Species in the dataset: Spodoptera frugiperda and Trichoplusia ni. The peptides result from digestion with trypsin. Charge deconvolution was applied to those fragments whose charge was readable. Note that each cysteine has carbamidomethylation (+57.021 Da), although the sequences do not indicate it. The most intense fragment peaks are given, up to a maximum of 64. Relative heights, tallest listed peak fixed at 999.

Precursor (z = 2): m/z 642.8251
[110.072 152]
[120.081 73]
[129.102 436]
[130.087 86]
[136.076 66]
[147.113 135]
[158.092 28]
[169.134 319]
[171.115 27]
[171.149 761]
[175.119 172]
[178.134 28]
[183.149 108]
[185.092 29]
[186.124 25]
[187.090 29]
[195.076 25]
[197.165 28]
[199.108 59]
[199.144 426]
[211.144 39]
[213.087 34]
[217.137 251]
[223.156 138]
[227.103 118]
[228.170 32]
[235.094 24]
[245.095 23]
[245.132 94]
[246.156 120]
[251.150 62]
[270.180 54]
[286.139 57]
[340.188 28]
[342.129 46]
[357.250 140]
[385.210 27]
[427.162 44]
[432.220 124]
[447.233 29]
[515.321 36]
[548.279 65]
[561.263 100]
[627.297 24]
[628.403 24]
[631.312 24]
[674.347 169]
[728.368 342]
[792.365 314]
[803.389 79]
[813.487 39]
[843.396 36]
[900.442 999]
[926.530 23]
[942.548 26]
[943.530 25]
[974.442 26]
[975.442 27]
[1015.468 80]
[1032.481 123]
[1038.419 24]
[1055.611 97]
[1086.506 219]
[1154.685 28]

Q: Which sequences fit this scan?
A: VVADPEIEGEAR [0.99]

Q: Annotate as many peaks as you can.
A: {"158.092": "y1-NH3", "171.149": "a2", "175.119": "y1", "185.092": "DP-CO internal", "199.108": "PE-CO internal", "199.144": "b2", "213.087": "DP internal", "227.103": "PE internal", "246.156": "y2", "270.180": "b3", "286.139": "VAD internal", "340.188": "PEI internal", "342.129": "DPE internal", "385.210": "b4", "432.220": "y4", "561.263": "y5", "674.347": "y6", "803.389": "y7", "900.442": "y8", "1015.468": "y9", "1086.506": "y10"}

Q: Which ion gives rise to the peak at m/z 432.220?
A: mz=432.220; ion=y4; description=the last 4 residues (GEAR), charge 1+

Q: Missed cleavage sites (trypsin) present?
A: Count: 0.